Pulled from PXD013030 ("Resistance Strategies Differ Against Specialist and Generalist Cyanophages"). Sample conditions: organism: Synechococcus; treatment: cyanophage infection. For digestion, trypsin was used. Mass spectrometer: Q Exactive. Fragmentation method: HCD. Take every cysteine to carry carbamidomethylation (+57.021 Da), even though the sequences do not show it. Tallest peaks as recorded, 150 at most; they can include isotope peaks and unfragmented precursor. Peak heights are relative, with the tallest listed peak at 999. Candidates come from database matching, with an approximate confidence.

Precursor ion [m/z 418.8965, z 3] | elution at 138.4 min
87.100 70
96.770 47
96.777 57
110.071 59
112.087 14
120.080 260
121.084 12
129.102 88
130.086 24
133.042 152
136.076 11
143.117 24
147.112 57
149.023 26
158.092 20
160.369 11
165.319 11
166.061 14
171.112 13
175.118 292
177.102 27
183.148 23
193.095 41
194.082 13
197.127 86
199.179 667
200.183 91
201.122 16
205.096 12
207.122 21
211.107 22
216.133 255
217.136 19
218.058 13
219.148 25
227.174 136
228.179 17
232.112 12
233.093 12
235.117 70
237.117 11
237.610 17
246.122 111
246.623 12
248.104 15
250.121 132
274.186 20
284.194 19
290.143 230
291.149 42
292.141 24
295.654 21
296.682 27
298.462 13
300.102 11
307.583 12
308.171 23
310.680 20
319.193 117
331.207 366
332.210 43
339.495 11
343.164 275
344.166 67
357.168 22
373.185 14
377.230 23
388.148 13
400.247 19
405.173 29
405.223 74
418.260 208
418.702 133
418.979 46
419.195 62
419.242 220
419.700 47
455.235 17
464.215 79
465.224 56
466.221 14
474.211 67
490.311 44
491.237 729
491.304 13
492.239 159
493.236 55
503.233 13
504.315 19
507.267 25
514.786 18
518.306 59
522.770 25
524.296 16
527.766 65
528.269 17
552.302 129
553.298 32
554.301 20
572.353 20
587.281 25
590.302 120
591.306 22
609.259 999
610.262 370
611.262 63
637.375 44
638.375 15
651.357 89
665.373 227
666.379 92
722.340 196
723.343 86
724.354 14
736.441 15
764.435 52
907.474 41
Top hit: IPHGLFVCGVR (confidence 99%)
Formula: C57H91N17O13S; Precursor neutral mass: 1253.668 Da; Order not fixed by the main ion series: I1-P2
Annotation: immonium H = 110.071, immonium R-NH3 = 112.087, immonium F = 120.080, immonium F M+1 = 121.084, immonium C(cam) = 133.042, y1-NH3+ = 158.092, y1+ = 175.118, a2+ = 183.148, y4-NH3++ = 237.610, y4++ = 246.122, y4++ M+1 = 246.623, y2+ = 274.186, internal-PHG = 292.141, y5++ = 295.654, internal-HGL = 308.171, y3+ = 331.207, y3+ M+1 = 332.210, a4+ = 377.230, b4+ = 405.223, internal-HGLF = 455.235, y4-NH3+ = 474.211, a5+ = 490.311, y4+ = 491.237, y4+ M+1 = 492.239, b5+ = 518.306, y9++ = 522.770, y5+ = 590.302, y5+ M+1 = 591.306, a6+ = 637.375, a6+ M+1 = 638.375, internal-PHGLFV = 651.357, b6+ = 665.373, b6+ M+1 = 666.379, a7+ = 736.441, b7+ = 764.435, y8+ = 907.474